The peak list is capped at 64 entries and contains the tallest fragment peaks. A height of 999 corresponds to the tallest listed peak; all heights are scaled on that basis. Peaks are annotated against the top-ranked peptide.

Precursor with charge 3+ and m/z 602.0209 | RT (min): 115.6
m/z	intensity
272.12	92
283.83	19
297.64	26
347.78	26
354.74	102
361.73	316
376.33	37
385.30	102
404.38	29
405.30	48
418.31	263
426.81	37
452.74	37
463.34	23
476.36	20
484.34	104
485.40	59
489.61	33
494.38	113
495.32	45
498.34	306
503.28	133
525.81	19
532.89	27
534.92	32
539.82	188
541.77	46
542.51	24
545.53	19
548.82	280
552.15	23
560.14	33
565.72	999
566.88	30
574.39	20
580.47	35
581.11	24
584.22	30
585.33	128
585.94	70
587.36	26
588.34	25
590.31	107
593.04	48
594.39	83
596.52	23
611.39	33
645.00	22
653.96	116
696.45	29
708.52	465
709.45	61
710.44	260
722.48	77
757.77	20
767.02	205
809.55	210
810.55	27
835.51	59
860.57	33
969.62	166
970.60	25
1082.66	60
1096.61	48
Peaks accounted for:
ion	m/z
y2	272.12
y3	385.30
y4	498.34
y5	611.39
y6	708.52
y6(2+)	354.74
y7	809.55
y7(2+)	405.30
y8	969.62
y9	1082.66
y9(2+)	541.77
b4	594.39
b5	722.48
b5(2+)	361.73
b6	835.51
b6(2+)	418.31
b8	1096.61
b8(2+)	548.82
b10(2+)	653.96
b12(2+)	767.02
b8-H2O(2+)	539.82
b11(2+) or y13-H2O(2+)	710.44
y6+i	709.45
y7+i	810.55
y8+i	970.60
Best match: [TMT6plex]-HGAVQLC[Carbamidomethyl]TPLLLPR (firm, 99%)
Formula: C78[13C]4H139N22[15N]O20S | Calculated mass: 1803.0392 Da | Error: +0.9 ppm | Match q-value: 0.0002 | Neutral mass: 1803.041 Da | Order not shown by the fragments: H1-V4, P13-R14

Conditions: This one is from Homo sapiens. Recorded for this sample: run type: fraction series; strain: Jurkat; material: cells; health: T-cell acute lymphoblastic leukemia cell line; time: 4 hours; tmt channels: vehicle (DMSO) x3, ALV1 1 µM, ALV2 1 µM; fraction: 9. The digestion used trypsin. Run on Orbitrap Fusion Lumos, fragmented with CID. Fragments were measured at unit resolution, so match them within 0.5 m/z.